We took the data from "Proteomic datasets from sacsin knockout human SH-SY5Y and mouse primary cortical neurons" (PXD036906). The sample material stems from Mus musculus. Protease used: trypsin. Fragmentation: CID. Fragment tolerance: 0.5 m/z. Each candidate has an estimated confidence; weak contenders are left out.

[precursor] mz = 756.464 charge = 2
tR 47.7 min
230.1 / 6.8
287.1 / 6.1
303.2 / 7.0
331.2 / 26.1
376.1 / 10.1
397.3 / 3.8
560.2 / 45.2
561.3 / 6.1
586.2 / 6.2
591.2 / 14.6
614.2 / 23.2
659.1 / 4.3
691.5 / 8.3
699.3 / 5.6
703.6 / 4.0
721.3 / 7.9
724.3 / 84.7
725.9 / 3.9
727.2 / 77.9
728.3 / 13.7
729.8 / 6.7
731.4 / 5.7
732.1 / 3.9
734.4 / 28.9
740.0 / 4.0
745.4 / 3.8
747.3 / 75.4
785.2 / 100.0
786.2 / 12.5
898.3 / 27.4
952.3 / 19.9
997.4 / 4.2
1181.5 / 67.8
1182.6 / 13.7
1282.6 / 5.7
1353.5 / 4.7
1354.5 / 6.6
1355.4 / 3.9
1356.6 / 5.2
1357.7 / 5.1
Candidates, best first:
  (tmt)-TPSVLPQPSK(tmt) (prob. 0.99)
Mods: a TMT 6/10/11-plex tag on the N-terminus and a TMT 6/10/11-plex tag on K10
Source protein: Bridge-like lipid transfer protein family member 3B (Bltp3b, A2RSJ4)
Position in protein: 441-450
Measured neutral mass: 1510.913 Da
Stretches of unproven order: P2-S3, P6-Q7, P8-S9
What each peak is:
376.1,y1 +K(tmt)
560.2,y3 +PS
785.2,y5 +PQ
898.3,y6 +L
997.4,y7 +V
1181.5,y9 +PS
591.2,y9++
331.2,b1 +(tmt)-T
614.2,b4 +PSV
727.2,b5 +L
952.3,b7 +PQ
586.2,a4
699.3,a5
747.3,parent-H2O++
561.3,y3 iso1
728.3,b5 iso1
786.2,y5 iso1
1182.6,y9 iso1